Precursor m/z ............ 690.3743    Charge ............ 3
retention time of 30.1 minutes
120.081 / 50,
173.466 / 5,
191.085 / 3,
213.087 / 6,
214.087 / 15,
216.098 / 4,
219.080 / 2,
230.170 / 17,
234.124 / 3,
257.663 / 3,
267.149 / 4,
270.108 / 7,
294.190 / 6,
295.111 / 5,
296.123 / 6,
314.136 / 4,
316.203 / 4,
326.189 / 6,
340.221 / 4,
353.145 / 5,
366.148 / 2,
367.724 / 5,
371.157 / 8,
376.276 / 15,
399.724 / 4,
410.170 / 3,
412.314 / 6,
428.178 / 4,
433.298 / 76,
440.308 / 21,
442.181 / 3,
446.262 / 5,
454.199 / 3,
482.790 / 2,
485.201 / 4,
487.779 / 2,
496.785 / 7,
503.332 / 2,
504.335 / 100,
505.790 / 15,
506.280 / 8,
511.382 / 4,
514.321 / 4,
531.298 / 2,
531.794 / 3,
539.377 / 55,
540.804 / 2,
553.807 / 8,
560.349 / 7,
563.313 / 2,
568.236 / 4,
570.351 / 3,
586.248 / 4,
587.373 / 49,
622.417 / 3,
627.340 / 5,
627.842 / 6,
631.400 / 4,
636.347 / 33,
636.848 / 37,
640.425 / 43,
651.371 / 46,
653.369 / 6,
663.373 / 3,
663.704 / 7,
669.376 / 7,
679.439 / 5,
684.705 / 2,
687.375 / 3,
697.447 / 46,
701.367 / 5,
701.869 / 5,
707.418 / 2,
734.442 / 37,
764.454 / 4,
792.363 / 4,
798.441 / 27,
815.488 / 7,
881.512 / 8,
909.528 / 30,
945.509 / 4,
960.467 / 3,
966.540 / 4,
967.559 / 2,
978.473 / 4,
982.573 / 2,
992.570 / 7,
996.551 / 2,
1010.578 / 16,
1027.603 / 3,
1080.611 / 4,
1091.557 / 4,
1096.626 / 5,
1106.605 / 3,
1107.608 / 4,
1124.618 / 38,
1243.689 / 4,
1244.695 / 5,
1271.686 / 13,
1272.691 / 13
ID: (tmt)-PIVTGPDTNFFM(ox)AGK(tmt) [99%]
Modified residues: a TMT 6/10/11-plex tag on the N-terminus, oxidation on M12 and a TMT 6/10/11-plex tag on K15 | Calculated mass: 2068.1069 Da | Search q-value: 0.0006 | Residues the ladder does not order: P1-I2, P6-D7
Labelled peaks: 120.08 imm F, 191.09 internal-M(ox)A-CO, 213.09 internal-PD, 216.10 internal-TN, 219.08 internal-M(ox)A, 230.17 intact tag, 270.11 internal-GPD, 294.19 y4-CH4SO++, 295.11 internal-FM(ox), 296.12 internal-PDT-H2O, 314.14 internal-PDT, 326.19 y4++, 366.15 internal-FM(ox)A, 367.72 y5-CH4SO++, 371.16 internal-TGPD, 376.28 y1+, 399.72 y5++, 412.31 a2+, 428.18 internal-PDTN, 433.30 y2+, 440.31 b2+, 442.18 internal-FFM(ox), 504.34 y3+, 511.38 a3+, 539.38 b3+, 587.37 y4-CH4SO+, 622.42 b4-H2O+, 640.43 b4+, 651.37 y4+, 679.44 b5-H2O+, 684.71 precursor-NH3+++, 697.45 b5+, 734.44 y5-CH4SO+, 798.44 y5+, 881.51 y6-CH4SO+, 909.53 b7+, 945.51 y6+, 982.57 a8+, 992.57 b8-H2O+, 1010.58 b8+, 1096.63 a9+, 1106.61 b9-H2O+, 1107.61 b9-H2O+ M+1, 1124.62 b9+, 1243.69 a10+, 1244.70 a10+ M+1, 1271.69 b10+, 1272.69 b10+ M+1

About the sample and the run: Origin (species): Chlamydomonas reinhardtii. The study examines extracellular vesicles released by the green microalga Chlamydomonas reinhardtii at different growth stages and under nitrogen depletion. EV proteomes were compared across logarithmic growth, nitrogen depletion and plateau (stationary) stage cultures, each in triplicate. The sample: material: extracellular vesicles from culture medium. Digestion: trypsin. Instrument: Orbitrap Fusion; fragmentation: HCD.